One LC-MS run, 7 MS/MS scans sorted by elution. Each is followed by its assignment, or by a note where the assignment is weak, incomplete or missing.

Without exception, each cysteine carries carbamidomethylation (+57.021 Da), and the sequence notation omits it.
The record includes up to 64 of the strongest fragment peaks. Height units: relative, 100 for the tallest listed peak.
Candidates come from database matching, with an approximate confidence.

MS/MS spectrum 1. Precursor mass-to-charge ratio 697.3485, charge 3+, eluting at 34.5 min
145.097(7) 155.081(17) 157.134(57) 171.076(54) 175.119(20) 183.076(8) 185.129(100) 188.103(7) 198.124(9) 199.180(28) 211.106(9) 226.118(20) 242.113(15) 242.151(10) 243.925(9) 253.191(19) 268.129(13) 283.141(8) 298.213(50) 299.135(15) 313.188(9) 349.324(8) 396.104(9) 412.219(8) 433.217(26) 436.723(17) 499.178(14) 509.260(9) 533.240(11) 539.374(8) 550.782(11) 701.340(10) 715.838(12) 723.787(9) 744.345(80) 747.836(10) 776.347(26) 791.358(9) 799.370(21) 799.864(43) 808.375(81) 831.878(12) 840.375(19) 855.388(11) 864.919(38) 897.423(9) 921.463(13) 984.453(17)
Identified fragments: none
Top hit: no peptide assigned

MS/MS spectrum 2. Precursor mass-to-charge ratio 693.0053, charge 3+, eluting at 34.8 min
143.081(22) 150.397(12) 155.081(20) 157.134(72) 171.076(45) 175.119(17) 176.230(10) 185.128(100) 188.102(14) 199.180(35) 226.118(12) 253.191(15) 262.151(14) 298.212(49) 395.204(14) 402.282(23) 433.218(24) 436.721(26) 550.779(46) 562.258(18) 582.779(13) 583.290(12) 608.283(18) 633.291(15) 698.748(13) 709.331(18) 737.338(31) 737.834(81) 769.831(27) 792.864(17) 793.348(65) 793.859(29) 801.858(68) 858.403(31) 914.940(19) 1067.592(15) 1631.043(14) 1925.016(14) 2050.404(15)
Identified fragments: y1 175.119 | y2 262.151 | y4 433.218 | y5 562.258 | y6 633.291 | y7^2 395.204 | y10^2 582.779 | y14^2 769.831 | b2 185.128 | b3 298.212 | y10-CH4SO^2 550.779 | y14-CH4SO^2 737.834 | a2 157.134
Top hit: ALLIQGSN(+0.98)DVEM(+15.99)RAEGNSR (90%)
Theoretical neutral mass: 2075.9906 Da
Bond coverage: 10 of 18

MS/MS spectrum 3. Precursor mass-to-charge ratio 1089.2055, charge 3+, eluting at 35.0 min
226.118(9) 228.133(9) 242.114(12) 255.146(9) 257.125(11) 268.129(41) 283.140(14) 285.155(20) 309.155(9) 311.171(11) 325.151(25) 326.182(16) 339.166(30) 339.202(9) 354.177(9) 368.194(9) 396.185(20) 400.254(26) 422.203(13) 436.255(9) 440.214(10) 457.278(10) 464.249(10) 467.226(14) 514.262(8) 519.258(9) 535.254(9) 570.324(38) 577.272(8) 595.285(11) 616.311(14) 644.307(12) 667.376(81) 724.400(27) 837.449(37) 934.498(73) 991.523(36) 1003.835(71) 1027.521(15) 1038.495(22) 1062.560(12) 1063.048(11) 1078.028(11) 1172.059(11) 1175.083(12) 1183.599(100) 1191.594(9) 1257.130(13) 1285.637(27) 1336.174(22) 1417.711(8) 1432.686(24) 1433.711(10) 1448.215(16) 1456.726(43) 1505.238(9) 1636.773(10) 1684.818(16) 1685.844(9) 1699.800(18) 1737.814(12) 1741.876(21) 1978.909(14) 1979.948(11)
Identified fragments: y4 400.254 | y5 457.278 | y6 570.324 | y7 667.376 | y8 724.400 | y9 837.449 | y10 934.498 | y11 991.523 | y12 1062.560 | y16 1417.711 | y19 1684.818 | y20 1741.876 | y23^2 1027.521 | y24^2 1063.048 | y27^2 1183.599 | y28^2 1257.130 | y29^2 1285.637 | y30^2 1336.174 | y33^2 1456.726 | y34^2 1505.238 | b4 257.125 | b5 354.177 | b6 467.226 | b8 595.285 | y27-NH3^2 1175.083 | y33-NH3^2 1448.215 | b8-H2O 577.272 | a5 326.182 | AGP internal 226.118 | P(+15.99)GA internal 242.114 | GPP(+15.99) internal 268.129 | GPVG internal 311.171 | GPP(+15.99)G internal 325.151 | AGPP(+15.99) internal 339.166 | PP(+15.99)GAT internal 440.214 | PP(+15.99)GPV internal 464.249 | PP(+15.99)GPP(+15.99)G internal 535.254
Top hit: GAAGPP(+15.99)GATGFP(+15.99)GAAGRVGPP(+15.99)GPSGNAGPP(+15.99)GPP(+15.99)GPVGK (65%); something else (35%)

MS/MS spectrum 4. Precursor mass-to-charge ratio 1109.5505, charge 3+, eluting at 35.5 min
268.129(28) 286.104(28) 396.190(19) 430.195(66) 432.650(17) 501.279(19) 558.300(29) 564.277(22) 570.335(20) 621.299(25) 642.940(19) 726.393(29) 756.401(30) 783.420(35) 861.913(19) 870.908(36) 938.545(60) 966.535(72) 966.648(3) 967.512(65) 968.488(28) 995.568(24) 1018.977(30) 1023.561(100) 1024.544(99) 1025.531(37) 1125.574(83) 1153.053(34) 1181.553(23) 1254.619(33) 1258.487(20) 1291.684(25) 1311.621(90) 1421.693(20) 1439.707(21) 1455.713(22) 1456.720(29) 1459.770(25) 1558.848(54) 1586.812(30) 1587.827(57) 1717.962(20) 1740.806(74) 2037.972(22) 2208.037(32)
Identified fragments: none
Top hit: unidentified

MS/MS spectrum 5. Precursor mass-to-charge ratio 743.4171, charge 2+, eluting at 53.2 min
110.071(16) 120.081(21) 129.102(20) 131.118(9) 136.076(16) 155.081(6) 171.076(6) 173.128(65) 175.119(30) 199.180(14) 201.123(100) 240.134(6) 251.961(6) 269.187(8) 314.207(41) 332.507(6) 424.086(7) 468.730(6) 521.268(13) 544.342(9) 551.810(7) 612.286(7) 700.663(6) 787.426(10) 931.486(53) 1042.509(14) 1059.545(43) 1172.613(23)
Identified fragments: y1 175.119 | y4 544.342 | y6 787.426 | y8 931.486 | y9 1059.545 | y10 1172.613 | b2 201.123 | b3 314.207 | y9-NH3 1042.509 | y9-H2O^2 521.268 | a2 173.128
Top hit: SLLLQGSNEIE(+14.02)LR (80%); SLLLQGSNE(+14.02)IELR (5%); something else (15%)
These differ only in where the modification sits.

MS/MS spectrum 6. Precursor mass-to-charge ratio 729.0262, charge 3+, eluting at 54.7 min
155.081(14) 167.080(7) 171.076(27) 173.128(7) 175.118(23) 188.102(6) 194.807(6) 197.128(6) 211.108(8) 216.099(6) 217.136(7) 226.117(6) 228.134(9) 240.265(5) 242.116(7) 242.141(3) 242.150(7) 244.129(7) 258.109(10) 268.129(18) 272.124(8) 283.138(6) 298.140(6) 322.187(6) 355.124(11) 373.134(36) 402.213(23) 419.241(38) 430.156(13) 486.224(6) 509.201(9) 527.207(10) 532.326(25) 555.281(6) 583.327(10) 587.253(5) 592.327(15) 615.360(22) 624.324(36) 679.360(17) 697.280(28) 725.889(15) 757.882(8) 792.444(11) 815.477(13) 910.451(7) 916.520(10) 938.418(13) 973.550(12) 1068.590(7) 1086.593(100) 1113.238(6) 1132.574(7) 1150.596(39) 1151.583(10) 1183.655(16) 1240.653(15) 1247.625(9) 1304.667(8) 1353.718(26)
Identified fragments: y1 175.118 | y2 322.187 | y3 419.241 | y4 532.326 | y5 679.360 | y6 792.444 | y10 1150.596 | y11 1247.625 | y11^2 624.324 | y12 1304.667 | y14^2 757.882 | b3 242.150 | b11 938.418 | y3-NH3 402.213 | y5-CH4SO 615.360 | y7-CH4SO 815.477 | y8-CH4SO 916.520 | y9-CH4SO 973.550 | y10-CH4SO 1086.593 | y10-H2O 1132.574 | y11-CH4SO 1183.655 | y11-CH4SO^2 592.327 | y13-CH4SO 1353.718 | y14-CH4SO^2 725.889 | P(+15.99)GS internal 258.109 | GPP(+15.99) internal 268.129 | P(+15.99)GT internal 272.124 | P(+15.99)GSD internal 373.134 | P(+15.99)GSDG internal 430.156 | P(+15.99)GSDGP internal 527.207
Top hit: AGLP(+15.99)GSDGPP(+15.99)GPP(+15.99)GTSLM(+15.99)LPFR (70%); something else (30%)

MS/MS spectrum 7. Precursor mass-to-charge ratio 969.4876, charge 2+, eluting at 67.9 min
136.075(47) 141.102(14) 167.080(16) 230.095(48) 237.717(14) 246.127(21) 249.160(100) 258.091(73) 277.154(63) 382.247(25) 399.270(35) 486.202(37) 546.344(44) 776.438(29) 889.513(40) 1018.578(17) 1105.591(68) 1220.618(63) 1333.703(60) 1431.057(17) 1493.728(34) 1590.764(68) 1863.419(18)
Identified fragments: y3 399.270 | y4 546.344 | y6 776.438 | y7 889.513 | y9 1105.591 | y10 1220.618 | y11 1333.703 | y12 1493.728 | y13 1590.764 | b2 277.154 | y3-NH3 382.247 | a2 249.160 | PC-CO internal 230.095 | PC internal 258.091 | PCLD internal 486.202 | immonium Y 136.075
Top hit: YIAPCLDSELTEFPLR(+14.02) (85%); something else (15%)
Theoretical neutral mass: 1936.9605 Da
Bond coverage: 10 of 15
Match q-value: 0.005

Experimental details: Taxonomy: Rattus rattus. Bone decalcified in 10% formic acid; the insoluble pellet was extracted with guanidine hydrochloride, buffer-exchanged, reduced, alkylated, trypsin-digested and C18-desalted; nanoLC-MS/MS on a Q Exactive Plus with a top-10 DDA method. Recorded for this sample: material: limb bone; extract: acid-insoluble guanidine hydrochloride extract. The digesting enzyme was trypsin.